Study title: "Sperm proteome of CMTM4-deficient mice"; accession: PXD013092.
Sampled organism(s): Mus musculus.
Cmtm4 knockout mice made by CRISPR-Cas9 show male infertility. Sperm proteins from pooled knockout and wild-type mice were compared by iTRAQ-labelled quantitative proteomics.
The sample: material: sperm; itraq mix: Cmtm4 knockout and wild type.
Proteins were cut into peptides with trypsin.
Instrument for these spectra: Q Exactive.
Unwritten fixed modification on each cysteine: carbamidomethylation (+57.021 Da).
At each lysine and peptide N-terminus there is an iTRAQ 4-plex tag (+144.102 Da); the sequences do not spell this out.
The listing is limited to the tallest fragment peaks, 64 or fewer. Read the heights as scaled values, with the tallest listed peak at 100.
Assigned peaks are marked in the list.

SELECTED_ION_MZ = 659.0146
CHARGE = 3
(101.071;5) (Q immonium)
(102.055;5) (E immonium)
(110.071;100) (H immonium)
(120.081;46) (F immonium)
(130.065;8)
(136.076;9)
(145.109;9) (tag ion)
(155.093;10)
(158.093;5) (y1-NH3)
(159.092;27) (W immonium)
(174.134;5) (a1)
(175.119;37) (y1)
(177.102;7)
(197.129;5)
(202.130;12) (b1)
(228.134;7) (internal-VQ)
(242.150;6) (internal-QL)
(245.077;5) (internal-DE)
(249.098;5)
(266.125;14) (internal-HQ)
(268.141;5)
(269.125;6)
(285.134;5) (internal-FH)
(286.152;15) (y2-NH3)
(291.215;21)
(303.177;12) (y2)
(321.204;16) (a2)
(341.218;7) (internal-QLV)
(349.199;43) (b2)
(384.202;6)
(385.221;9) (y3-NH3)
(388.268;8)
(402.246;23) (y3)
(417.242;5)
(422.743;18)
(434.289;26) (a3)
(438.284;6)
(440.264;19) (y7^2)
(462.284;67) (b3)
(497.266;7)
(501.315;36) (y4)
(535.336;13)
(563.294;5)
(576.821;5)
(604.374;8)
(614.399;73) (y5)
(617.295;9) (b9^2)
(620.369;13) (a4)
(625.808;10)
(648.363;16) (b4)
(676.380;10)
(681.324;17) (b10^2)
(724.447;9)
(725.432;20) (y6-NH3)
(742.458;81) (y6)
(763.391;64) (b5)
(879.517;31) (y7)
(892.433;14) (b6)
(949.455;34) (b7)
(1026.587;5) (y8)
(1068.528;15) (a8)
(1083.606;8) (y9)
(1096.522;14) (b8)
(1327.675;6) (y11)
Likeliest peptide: GFLWDEGFHQLVVQR
Confidence: near certain
Competing matches: none found
Error: -0.7 ppm | Matched intensity: 84% | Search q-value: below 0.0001 | Source protein: Mannosyl-oligosaccharide glucosidase (Mogs, Q80UM7) | Measured neutral mass: 1974.022 Da